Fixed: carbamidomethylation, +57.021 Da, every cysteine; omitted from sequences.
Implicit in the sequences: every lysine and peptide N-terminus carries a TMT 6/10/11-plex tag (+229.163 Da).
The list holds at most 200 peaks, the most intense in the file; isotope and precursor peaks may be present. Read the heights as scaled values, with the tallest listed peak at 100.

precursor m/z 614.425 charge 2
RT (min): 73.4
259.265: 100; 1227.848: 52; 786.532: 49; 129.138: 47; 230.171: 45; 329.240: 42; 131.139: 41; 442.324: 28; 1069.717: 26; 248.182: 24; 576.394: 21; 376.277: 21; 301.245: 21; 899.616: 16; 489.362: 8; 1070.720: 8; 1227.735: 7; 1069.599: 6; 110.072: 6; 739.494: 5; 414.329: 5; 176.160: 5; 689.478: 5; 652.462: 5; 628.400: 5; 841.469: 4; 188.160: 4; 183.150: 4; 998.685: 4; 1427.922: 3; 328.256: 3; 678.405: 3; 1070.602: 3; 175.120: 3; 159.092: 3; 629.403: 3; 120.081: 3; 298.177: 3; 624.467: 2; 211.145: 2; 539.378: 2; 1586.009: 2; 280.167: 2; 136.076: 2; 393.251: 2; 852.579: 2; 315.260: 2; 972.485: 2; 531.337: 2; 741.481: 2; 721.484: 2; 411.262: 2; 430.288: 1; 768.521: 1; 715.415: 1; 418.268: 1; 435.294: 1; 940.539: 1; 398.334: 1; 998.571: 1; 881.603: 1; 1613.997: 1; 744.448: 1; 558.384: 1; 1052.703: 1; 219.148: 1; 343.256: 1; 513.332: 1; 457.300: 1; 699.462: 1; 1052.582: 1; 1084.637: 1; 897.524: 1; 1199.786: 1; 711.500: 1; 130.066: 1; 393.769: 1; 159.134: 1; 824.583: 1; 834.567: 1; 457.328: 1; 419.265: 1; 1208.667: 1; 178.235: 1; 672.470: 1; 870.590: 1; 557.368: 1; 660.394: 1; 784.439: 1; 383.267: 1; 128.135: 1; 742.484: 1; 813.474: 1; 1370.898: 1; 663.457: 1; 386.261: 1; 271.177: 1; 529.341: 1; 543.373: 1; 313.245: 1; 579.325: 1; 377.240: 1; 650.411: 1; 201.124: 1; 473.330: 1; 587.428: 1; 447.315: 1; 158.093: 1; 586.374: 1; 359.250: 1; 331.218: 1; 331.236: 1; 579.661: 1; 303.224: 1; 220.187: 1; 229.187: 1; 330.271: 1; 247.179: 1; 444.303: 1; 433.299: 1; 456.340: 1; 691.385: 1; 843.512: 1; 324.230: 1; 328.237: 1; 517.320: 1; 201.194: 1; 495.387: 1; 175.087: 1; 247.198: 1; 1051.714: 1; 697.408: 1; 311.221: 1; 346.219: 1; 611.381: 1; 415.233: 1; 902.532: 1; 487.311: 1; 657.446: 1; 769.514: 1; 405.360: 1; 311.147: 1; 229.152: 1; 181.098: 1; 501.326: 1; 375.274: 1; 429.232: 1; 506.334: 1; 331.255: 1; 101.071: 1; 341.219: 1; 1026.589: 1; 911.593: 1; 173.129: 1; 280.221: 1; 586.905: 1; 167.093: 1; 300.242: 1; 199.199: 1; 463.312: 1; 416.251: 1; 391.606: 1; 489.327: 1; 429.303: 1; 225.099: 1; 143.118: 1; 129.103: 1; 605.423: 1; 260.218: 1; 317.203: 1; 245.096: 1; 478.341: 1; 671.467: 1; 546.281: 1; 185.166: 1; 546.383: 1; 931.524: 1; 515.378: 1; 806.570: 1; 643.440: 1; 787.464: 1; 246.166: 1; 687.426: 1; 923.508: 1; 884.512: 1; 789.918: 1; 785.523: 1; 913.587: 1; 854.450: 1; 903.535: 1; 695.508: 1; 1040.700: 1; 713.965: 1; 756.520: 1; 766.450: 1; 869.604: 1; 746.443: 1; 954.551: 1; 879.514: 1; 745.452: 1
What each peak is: 128.135 tag reporter, 129.138 tag reporter, 131.139 tag reporter, 173.129 int IS-CO, 183.150 int LP-CO, 201.124 int IS, 211.145 int LP, 230.171 intact tag, 280.167 int PIS-H2O, 298.177 int PIS, 301.245 a1, 324.230 int LPI, 329.240 b1, 359.250 y1-NH3, 376.277 y1, 393.769 y5(2+), 411.262 int LPIS, 414.329 a2, 442.324 b2, 489.362 y2, 539.378 b3, 558.384 y3-H2O, 576.394 y3, 605.423 parent-H2O(2+), 624.467 a4, 652.462 b4, 671.467 y4-H2O, 689.478 y4, 711.500 a5, 721.484 b5-H2O, 739.494 b5, 768.521 y5-H2O, 786.532 y5, 824.583 a6, 834.567 b6-H2O, 852.579 b6, 881.603 y6-H2O, 899.616 y6, 1227.848 parent
Proposed peptide: VLPISIK
Confidence in the match: 0.50
Lower-ranked matches: VLPISLK - 0.50
These differ only by I and L, which have the same mass.
Neutral mass: 1226.835 Da

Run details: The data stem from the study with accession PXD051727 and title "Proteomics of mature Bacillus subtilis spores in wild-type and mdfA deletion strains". The sample was sourced from Bacillus subtilis PY79. Digest: trypsin. The instrument was Orbitrap Fusion.